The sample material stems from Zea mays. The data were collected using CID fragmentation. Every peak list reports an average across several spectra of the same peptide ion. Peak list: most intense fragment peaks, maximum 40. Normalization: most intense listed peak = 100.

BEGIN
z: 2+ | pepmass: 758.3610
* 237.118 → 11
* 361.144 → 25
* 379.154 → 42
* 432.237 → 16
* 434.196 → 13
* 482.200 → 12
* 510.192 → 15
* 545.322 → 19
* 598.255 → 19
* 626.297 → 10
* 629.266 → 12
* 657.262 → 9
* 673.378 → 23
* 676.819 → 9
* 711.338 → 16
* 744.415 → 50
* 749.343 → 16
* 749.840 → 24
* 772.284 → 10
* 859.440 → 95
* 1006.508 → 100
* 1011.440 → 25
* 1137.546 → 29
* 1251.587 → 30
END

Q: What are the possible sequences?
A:
#1 YTNMFDAQLDAVK	near certain

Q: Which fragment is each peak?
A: a2 = 237.118, b3-H2O = 361.144, b3 = 379.154, y4 = 432.237, a4 = 482.200, b4 = 510.192, y5 = 545.322, y11²⁺ = 626.297, a5 = 629.266, b5 = 657.262, y6 = 673.378, y12²⁺ = 676.819, y7 = 744.415, prec-H2O²⁺ = 749.343, prec-NH3²⁺ = 749.840, b6 = 772.284, y8 = 859.440, y9 = 1006.508, y10 = 1137.546, y11 = 1251.587

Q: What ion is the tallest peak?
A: What appears at m/z 1006.508 is y9, namely the last 9 residues (FDAQLDAVK), charge 1+.